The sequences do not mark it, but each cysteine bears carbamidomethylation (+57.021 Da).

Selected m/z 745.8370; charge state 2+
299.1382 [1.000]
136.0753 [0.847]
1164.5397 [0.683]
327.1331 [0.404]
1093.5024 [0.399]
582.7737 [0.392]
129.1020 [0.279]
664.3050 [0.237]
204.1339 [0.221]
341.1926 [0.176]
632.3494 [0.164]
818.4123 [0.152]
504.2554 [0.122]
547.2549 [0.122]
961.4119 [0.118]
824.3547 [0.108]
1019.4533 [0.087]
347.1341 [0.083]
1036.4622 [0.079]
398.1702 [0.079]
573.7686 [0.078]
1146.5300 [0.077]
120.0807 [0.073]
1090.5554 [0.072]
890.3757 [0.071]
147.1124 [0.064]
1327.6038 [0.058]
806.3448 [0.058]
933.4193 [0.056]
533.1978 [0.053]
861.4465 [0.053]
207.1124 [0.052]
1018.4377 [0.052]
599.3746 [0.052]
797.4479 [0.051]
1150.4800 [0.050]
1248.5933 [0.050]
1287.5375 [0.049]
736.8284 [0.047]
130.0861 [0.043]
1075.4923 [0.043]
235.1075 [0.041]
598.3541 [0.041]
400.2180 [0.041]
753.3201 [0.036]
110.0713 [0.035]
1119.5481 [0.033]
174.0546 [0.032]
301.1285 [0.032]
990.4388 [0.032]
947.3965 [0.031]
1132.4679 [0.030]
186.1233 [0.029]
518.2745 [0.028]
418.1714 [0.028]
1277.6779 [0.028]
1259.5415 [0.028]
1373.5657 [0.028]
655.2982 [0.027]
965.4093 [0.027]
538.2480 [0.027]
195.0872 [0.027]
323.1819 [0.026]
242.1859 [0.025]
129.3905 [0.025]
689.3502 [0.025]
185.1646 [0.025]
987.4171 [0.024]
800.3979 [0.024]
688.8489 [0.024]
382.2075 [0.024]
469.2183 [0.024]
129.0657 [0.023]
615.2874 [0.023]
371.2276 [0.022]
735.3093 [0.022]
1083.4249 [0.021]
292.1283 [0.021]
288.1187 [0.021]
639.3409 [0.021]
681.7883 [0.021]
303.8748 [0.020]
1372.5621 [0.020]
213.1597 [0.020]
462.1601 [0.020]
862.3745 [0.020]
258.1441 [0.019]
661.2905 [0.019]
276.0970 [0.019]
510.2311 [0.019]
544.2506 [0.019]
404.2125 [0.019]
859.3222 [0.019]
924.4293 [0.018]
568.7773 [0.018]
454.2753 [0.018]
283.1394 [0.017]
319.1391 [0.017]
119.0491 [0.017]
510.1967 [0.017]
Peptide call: YYAGW(+31.99)ADKYHGK (90%)
Chemical formula: C70H91N17O20 | Error: -2.1 ppm | Intensity explained: 78% | Cleavages seen: 9 of 11 | Protein: Aldehyde dehydrogenase, mitochondrial (ALDH2, P05091) | Protein positions: 148-159 | Residues whose order the peaks leave open: G4-W5, A6-D7
Interpreted peaks:
147.1124  y(1)
204.1339  y(2)
341.1926  y(3)
504.2554  y(4)
632.3494  y(5)
818.4123  y(7)
1093.5024  y(9)
547.2549  y(9)++
1164.5397  y(10)
582.7737  y(10)++
1327.6038  y(11)
664.3050  y(11)++
327.1331  b(2)
398.1702  b(3)
859.3222  b(7)
987.4171  b(8)
1150.4800  b(9)
1287.5375  b(10)
129.1020  y(1)-H2O
130.0861  y(1)-NH3
186.1233  y(2)-H2O
323.1819  y(3)-H2O
800.3979  y(7)-H2O
1019.4533  y(8)-NH3
510.2311  y(8)-NH3++
1075.4923  y(9)-H2O
538.2480  y(9)-H2O++
1146.5300  y(10)-H2O
573.7686  y(10)-H2O++
655.2982  y(11)-H2O++
1132.4679  b(9)-H2O
299.1382  a(2)
1259.5415  a(10)
736.8284  parent-H2O++
129.0657  internal AG
195.0872  internal HG
207.1124  internal YA-CO
235.1075  internal YA
276.0970  internal GW(+31.99)
292.1283  internal YAG
301.1285  internal YH
347.1341  internal AGW(+31.99)
418.1714  internal AGW(+31.99)A
462.1601  internal GW(+31.99)AD
510.1967  internal YAGW(+31.99)
544.2506  internal DKYH
110.0713  imm(H)
136.0753  imm(Y)

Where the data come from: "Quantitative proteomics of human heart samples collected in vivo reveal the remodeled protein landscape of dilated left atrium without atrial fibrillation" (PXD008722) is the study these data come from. This sample is of Homo sapiens origin. Recorded for this sample: material: right atrium biopsy; clinical group: mitral valve regurgitation; fraction: 11. The peptides come from proteins digested with trypsin. The measurements used Q Exactive as the mass spectrometer and HCD for fragmentation.